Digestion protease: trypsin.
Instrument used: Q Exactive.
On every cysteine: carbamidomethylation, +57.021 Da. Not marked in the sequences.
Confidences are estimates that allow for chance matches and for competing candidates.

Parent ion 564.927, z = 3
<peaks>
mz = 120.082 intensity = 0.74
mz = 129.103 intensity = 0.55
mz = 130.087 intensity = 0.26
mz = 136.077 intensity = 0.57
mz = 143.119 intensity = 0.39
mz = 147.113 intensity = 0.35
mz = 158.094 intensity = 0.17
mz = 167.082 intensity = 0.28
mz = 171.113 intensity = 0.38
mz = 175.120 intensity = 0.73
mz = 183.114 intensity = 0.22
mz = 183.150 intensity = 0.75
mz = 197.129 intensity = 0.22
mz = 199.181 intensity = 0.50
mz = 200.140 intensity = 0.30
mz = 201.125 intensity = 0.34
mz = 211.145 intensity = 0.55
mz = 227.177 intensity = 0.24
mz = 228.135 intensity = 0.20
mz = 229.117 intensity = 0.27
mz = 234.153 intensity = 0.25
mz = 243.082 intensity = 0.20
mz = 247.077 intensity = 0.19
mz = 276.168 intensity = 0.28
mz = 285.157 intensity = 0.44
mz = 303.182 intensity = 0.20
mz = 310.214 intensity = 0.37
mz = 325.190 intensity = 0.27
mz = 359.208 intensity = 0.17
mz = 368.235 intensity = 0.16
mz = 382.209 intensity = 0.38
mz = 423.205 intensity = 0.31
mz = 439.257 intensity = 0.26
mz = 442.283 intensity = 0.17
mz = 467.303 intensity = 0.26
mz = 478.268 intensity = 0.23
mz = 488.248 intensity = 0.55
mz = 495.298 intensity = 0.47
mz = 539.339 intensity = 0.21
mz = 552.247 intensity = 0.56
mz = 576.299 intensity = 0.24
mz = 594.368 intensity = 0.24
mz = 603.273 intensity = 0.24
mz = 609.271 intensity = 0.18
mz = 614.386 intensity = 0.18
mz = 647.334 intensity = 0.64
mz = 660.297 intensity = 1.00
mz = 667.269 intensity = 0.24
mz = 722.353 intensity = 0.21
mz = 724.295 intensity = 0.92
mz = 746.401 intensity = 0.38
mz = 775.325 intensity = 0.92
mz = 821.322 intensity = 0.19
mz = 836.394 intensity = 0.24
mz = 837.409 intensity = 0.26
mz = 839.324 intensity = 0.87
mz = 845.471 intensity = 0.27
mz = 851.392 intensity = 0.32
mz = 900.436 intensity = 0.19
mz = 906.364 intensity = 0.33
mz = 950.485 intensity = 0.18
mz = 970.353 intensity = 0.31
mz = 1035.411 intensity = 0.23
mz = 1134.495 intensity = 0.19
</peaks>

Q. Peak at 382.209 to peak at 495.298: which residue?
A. The gap comes to 113.089. The residue that fits is leucine or isoleucine (L/I), residue mass 113.084.

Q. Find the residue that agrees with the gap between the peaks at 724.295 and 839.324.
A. It works out to 115.029, which fits aspartate (D) (residue mass 115.027).

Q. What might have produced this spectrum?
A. VANPIVEMDGDEM[+15.9949]TR
Probability correct: 99%
Could also be: none

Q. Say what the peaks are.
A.
m/z 175.120: y1
m/z 276.168: y2
m/z 423.205: y3
m/z 552.247: y4
m/z 667.269: y5
m/z 724.295: y6
m/z 839.324: y7
m/z 970.353: y8
m/z 171.113: b2
m/z 285.157: b3
m/z 382.209: b4
m/z 495.298: b5
m/z 594.368: b6
m/z 158.094: y1-NH3
m/z 359.208: y3-CH4SO
m/z 488.248: y4-CH4SO
m/z 603.273: y5-CH4SO
m/z 660.297: y6-CH4SO
m/z 775.325: y7-CH4SO
m/z 821.322: y7-H2O
m/z 906.364: y8-CH4SO
m/z 1035.411: y9-CH4SO
m/z 478.268: b5-NH3
m/z 837.409: b8-NH3
m/z 143.119: a2
m/z 467.303: a5
m/z 310.214: internal PIV
m/z 325.190: internal NPI
m/z 439.257: internal PIVE

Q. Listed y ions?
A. y1, y2, y3, y4, y5, y6, y7 and y8.

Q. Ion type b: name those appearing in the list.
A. b2, b3, b4, b5 and b6.

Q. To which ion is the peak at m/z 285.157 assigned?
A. The ion b3 gives the peak at m/z 285.157; it corresponds to the first 3 residues (VAN), charge 1+.

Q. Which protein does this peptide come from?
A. Cytosolic isocitrate dehydrogenase [NADP] (CICDH, Q9SRZ6), residues 8 to 22.